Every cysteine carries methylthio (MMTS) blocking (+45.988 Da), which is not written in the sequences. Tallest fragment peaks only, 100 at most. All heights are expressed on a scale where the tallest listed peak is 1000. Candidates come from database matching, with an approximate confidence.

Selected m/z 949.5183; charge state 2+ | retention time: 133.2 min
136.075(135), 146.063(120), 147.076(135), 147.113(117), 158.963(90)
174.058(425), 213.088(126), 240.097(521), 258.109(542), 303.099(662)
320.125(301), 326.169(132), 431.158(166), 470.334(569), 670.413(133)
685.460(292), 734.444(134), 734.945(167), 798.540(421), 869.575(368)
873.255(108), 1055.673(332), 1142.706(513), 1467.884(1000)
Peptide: (+42.01)-MEQPDLSSVAISKPLLK
Est. probability: 99%
Molecular formula: C84H144N20O27S; Intensity explained: 88%; Organism: Saccharomyces cerevisiae; Residues the ladder does not order: P4-L6, S8-V9, S12-K13, P14-L16
Assigned peaks:
147.113	y1
470.334	y4
685.460	y6
798.540	y7
869.575	y8
1055.673	y10
1142.706	y11
1467.884	y14
734.444	y14 2+
174.058	b1
303.099	b2
431.158	b3
146.063	a1
213.088	int(PD)
240.097	int(EQ-H2O)
258.109	int(EQ)
326.169	int(PDL)
734.945	y14 2+ isotope

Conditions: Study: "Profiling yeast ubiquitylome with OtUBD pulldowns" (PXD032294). The sample was taken from Saccharomyces cerevisiae. The digestion used trypsin. Spectra were acquired on Q Exactive.